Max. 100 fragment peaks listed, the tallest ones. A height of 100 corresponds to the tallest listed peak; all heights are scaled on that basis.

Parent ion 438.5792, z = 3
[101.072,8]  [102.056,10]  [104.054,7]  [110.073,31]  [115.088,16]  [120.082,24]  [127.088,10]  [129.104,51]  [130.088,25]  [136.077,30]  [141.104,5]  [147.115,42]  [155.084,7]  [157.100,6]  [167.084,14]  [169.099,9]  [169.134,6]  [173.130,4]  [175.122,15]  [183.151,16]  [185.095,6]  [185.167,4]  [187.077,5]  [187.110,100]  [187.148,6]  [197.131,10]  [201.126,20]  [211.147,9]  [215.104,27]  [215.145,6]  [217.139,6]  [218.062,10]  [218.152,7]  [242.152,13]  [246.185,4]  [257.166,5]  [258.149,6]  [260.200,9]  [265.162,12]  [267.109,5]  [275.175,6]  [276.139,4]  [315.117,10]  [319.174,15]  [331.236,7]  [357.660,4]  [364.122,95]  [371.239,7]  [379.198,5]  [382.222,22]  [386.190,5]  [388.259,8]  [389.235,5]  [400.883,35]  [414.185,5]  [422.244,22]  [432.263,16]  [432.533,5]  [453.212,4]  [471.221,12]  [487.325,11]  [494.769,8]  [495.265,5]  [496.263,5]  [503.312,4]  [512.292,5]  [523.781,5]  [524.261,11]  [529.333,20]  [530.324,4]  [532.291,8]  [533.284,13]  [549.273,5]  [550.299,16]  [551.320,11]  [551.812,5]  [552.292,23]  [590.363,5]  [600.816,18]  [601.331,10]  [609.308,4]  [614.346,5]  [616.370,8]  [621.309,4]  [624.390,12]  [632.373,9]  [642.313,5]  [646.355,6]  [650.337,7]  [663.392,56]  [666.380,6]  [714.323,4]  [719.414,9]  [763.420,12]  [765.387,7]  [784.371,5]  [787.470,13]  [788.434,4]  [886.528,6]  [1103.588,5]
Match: LPGC(+57.02)VYHVQLK (99%)
Mods: carbamidomethylation on C4 | Formula: C60H96N16O15S | Calculated mass: 1312.6962 Da | Error: +14.9 ppm | Explained intensity: 27% | Bonds covered: 9 of 10 | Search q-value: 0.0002 | Order not fixed by the main ion series: V5-Y6
Explained peaks: 101.072 Imm-Q | 110.073 Imm-H | 129.104 y1-18 | 130.088 y1-17 | 136.077 Imm-Y | 147.115 y1 | 183.151 a2 | 211.147 b2 | 260.200 y2 | 371.239 y3-17 | 388.259 y3 | 400.883 y10^3 | 487.325 y4 | 523.781 y8^2 | 552.292 y9^2 | 600.816 y10^2 | 624.390 y5 | 886.528 y7 | 1103.588 y9

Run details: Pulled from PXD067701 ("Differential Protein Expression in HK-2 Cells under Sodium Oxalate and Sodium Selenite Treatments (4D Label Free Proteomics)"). The sample analysed here came from Homo sapiens. Sample conditions: strain: HK-2; material: cells; treatment: sodium oxalate. Digested with trypsin. Peptides were fragmented with HCD and the spectra were recorded on Q Exactive.